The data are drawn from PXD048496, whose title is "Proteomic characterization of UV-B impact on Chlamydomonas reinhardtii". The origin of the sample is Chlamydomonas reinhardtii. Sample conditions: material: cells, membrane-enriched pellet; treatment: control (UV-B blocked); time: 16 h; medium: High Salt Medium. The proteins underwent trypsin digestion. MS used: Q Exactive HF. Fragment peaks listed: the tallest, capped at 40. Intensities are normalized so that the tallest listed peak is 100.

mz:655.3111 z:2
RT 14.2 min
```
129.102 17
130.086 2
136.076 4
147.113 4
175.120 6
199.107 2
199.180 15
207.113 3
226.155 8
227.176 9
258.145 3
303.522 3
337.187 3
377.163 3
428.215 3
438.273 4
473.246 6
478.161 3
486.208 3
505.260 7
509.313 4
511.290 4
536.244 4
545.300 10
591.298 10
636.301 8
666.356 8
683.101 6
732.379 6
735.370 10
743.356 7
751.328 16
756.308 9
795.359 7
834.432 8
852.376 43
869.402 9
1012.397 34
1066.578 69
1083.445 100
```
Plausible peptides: {"LLAC[Carbamidomethyl]TC[Carbamidomethyl]TDEVK": 0.99}
PTMs: carbamidomethylation on C4 and carbamidomethylation on C6; Molecular formula: C53H92N14O20S2; Intensity explained: 53%; Bonds covered: 6 of 10; From protein: U3 small nucleolar RNA-associated protein 13 C-terminal domain-containing protein (CHLRE_07g344050v5, A0A2K3DKU8); Residues: 37-47; Species: Chlamydomonas reinhardtii; Precursor neutral mass: 1308.608 Da; Stretches of unproven order: T7-V10
Fragment matches: 1083.445 y9, 852.376 y7, 1012.397 y8, 129.102 y1-H2O, 751.328 y6, 199.180 a2, 591.298 y5, 227.176 b2, 147.113 y1, 478.161 int TC[Carbamidomethyl]TD, 130.086 y1-NH3